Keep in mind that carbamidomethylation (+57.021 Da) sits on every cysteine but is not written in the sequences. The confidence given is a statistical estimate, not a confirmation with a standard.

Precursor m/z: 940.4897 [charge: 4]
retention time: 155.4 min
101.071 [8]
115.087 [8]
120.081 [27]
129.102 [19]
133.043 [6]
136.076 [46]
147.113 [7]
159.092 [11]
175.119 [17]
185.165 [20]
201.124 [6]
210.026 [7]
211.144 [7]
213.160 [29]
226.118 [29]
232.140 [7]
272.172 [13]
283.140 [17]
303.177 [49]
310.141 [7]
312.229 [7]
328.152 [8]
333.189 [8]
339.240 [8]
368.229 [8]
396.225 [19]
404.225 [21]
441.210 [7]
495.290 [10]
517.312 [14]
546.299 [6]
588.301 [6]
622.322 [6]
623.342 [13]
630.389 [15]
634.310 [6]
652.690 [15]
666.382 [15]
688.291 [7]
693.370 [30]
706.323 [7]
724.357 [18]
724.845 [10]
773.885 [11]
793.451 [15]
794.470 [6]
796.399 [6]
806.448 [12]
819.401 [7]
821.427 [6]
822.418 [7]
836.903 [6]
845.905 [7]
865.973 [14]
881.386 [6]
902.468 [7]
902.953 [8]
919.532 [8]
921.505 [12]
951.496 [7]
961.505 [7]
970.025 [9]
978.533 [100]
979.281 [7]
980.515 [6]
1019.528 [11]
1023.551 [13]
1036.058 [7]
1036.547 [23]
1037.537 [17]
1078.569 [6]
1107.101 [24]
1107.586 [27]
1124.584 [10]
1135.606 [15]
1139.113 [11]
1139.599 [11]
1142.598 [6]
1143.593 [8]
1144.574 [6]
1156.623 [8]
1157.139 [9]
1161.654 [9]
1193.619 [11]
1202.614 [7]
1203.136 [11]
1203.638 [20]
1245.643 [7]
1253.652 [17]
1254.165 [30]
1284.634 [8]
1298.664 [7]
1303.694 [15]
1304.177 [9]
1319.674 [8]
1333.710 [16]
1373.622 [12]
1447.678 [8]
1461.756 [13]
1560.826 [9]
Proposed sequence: KPLPTEPPYTCYVGSLPQGIVQGDLELIFKDQR (prob. 99%)
Error: -2.5 ppm; Share of listed intensity explained: 58%; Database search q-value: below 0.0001; Observed mass: 3757.930 Da; Order not shown by the fragments: K1-L3, P4-E6, P7-Y9, P17-Q18, G19-I20, G23-D24, L25-E26, K30-D31
Peak labels:
101.071	immonium Q
120.081	immonium F
133.043	immonium C(cam)
136.076	immonium Y
175.119	y(1)
185.165	int. IV-CO
201.124	int. SL
211.144	int. PL
213.160	int. IV
226.118	int. PQ
283.140	int. PQG
303.177	y(2)
310.141	int. PTE-H2O
328.152	int. PTE
339.240	b(3)
396.225	int. LPQG
495.290	int. PQGIV
546.299	y(4)
634.310	b(11)-NH3(2+)
652.690	y(17)(3+)
666.382	b(6)
693.370	y(5)
724.357	b(12)(2+)
773.885	b(13)(2+)
806.448	y(6)
836.903	b(15)-H2O(2+)
845.905	b(15)(2+)
865.973	y(15)(2+)
902.468	b(16)(2+)
919.532	y(7)
921.505	y(16)-NH3(2+)
970.025	y(17)-NH3(2+)
978.533	y(17)(2+)
1023.551	b(9)
1078.569	y(19)(2+)
1107.101	y(20)(2+)
1107.586	b(10)-NH3
1124.584	b(10)
1156.623	y(21)(2+)
1161.654	y(9)
1253.652	precursor(3+)
1284.634	b(11)
1333.710	y(11)
1447.678	b(12)
1461.756	y(12)
1560.826	y(13)

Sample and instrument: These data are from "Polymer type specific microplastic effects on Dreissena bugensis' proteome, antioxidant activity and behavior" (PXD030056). The sample was taken from Dreissena rostriformis bugensis. The sample: material: digestive gland. Proteins were proteolysed with trypsin. MS instrument: Q Exactive HF-X.